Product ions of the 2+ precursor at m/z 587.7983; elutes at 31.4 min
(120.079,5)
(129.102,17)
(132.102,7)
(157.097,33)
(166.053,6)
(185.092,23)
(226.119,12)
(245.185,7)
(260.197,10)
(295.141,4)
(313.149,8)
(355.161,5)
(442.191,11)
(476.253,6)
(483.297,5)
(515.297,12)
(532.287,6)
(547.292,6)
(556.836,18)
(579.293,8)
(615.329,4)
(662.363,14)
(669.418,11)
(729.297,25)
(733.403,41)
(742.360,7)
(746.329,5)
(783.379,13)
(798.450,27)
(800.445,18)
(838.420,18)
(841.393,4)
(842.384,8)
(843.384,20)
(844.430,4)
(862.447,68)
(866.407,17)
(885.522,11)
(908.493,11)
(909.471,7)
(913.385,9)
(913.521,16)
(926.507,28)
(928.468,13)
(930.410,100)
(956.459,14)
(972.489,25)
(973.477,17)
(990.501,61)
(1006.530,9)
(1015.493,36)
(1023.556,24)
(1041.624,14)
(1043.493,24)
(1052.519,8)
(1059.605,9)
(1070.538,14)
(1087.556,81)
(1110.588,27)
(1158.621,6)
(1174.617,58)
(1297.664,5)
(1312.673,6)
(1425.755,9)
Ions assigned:
132.102	y1
245.185	y2
662.363	y5
733.403	y6
862.447	y7
990.501	y8
1087.556	y9
185.092	b2
313.149	b3
442.191	b4
783.379	b7
930.410	b8
1043.493	b9
798.450	y7-CH4SO
844.430	y7-H2O
926.507	y8-CH4SO
972.489	y8-H2O
973.477	y8-NH3
1023.556	y9-CH4SO
1070.538	y9-NH3
295.141	b3-H2O
866.407	b8-CH4SO
913.385	b8-NH3
157.097	a2
1015.493	a9
226.119	int(PQ)
355.161	int(PQE)
Proposed sequence: SPQEARNM(ox)LL [very high]
PTMs: oxidation on M8
Molecular formula: C48H83N15O17S
Calculated monoisotopic mass: 1173.5812 Da
Precursor mass error: +0.7 ppm
Explained intensity: 62%
Species: Homo sapiens
Measured neutral mass: 1173.582 Da
Order taken from the database: R6-N7

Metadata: The sample under study is from Homo sapiens. The sample: strain: C1R.B*07:02; material: B-lymphoblastoid cells; genotype: transfected with HLA-B*07:02; treatment: uninfected; extract: HLA class I peptides immunopurified with W6/32 antibody; fraction: pool 8. Which protease was used? None; the peptides were measured undigested. Measurements were performed with Q Exactive as the instrument.